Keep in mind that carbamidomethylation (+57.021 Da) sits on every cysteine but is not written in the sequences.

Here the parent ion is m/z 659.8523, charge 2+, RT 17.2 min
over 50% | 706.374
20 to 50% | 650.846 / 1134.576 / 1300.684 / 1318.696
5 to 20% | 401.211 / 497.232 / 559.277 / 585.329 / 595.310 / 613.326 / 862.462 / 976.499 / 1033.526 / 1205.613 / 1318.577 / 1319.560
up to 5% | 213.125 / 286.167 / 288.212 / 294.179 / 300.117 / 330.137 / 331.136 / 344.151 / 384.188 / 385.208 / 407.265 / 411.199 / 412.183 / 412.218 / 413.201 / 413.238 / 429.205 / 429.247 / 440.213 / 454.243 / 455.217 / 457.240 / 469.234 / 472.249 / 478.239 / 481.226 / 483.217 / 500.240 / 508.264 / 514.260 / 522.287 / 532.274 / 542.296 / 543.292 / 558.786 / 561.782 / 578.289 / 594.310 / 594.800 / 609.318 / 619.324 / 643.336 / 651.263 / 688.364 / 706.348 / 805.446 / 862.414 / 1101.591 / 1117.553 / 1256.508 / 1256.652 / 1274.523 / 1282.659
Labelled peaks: {"y2 +FK": 294.179, "y3 +I": 407.265, "y4 +D": 522.287, "y5 +S": 609.318, "y6 +P": 706.374, "y7 +V": 805.446, "y8 +G": 862.462, "y9 +N": 976.499, "y10 +G": 1033.526, "y11 +T": 1134.576, "y12 +A": 1205.613, "b5": 457.240, "b6 +G": 514.260, "b7 +V": 613.326, "y6-H2O": 688.364, "y10-H2O^2+": 508.264, "y11-NH3": 1117.553, "y11-H2O^2+": 558.786, "y11-NH3^2+": 559.277, "y12-H2O^2+": 594.310, "y12-NH3^2+": 594.800, "b5-NH3": 440.213, "b6-NH3": 497.232, "b7-H2O": 595.310, "a5": 429.247, "a7": 585.329, "parent-H2O^2+": 650.846, "parent": 1318.696, "int. PSD": 300.117, "int. TGNG": 330.137, "int. PSDI": 413.201}
Likeliest peptide: IATGNGVPSDIFK (99%)
Formula: C59H95N15O19 | Precursor mass error: -2.1 ppm | Bonds covered: 11 of 12 | Protein match: Alanine--glyoxylate transaminase (Amuc_0703, B2UQ05) | Residues: 92-104 | Neutral mass: 1317.690 Da | Residues whose order the peaks leave open: F12-K13

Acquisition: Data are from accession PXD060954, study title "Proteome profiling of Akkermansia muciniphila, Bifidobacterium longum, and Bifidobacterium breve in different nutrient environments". This sample is of Akkermansia muciniphila ATCC BAA-835 origin. Conditions of this sample: strain: ATCC BAA-835; treatment: monoculture; medium: BHI base medium; material: cell pellet; time: 24 h. The digestion used trypsin. Acquisition instrument: timsTOF Pro.